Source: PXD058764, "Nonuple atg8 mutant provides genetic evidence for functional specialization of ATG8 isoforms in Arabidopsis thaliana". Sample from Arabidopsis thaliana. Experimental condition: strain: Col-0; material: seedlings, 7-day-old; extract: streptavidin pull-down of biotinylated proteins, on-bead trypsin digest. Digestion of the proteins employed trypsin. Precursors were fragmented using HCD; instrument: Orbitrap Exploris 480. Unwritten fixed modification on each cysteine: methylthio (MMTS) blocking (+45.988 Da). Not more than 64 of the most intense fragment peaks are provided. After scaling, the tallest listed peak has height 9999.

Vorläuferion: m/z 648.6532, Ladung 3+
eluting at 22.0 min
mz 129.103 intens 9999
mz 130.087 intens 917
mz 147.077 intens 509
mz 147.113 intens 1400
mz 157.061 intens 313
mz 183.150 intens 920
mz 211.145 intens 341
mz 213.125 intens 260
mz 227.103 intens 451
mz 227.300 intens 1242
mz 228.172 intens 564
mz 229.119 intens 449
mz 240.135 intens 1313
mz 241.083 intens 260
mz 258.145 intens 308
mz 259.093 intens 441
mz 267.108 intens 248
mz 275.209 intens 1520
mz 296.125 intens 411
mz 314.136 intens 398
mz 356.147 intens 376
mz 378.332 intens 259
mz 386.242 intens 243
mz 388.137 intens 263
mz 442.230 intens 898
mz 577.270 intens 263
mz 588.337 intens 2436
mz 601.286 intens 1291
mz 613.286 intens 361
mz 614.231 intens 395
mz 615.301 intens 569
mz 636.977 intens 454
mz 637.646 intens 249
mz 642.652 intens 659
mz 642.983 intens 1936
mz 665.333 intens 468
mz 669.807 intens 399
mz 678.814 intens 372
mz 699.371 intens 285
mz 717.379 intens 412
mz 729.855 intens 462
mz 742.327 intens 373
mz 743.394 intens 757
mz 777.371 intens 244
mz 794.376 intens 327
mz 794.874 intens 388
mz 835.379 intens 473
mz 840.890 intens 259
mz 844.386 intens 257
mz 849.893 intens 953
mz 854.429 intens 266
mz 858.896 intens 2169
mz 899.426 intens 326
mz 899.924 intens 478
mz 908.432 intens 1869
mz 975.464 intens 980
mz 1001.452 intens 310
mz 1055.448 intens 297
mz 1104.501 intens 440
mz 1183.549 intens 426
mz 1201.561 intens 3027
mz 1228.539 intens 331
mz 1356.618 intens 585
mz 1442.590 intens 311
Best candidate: KVEEEKPEEEEPSEKK
Confidence in the match: firm, 99%
Formula: C82H134N20O34
Precursor neutral mass: 1942.938 Da
Residues whose order the peaks leave open: P12-E14
Assignments: 129.103 [y1-H2O], 1201.561 [y10], 588.337 [y5], 858.896 [y14++], 642.983 [prec-NH3+++], 908.432 [y15++], 275.209 [y2], 147.113 [y1], 240.135 [int(EK-H2O)], 601.286 [y10++], 975.464 [y8], 849.893 [y14-H2O++], 130.087 [y1-NH3], 442.230 [int(PSEK)], 743.394 [b6], 642.652 [prec-H2O+++], 1356.618 [b11], 615.301 [b5], 228.172 [b2], 899.924 [y15-NH3++], 835.379 [b14++], 665.333 [y11++], 729.855 [y12++], 227.103 [int(PE)], 229.119 [int(VE)], 259.093 [int(EE)], 1104.501 [y9], 1183.549 [y10-H2O], 717.379 [y6], 296.125 [int(EPS-H2O)], 669.807 [b11-H2O++], 314.136 [int(EPS)], 614.231 [int(PEEEE)], 794.874 [y13++ isotope], 356.147 [int(PEE)], 678.814 [b11++], 211.145 [b2-NH3], 794.376 [y13++], 899.426 [b15++], 258.145 [int(EK)], 699.371 [y6-H2O], 388.137 [int(EEE)], 241.083 [int(EE-H2O)], 386.242 [y3-H2O]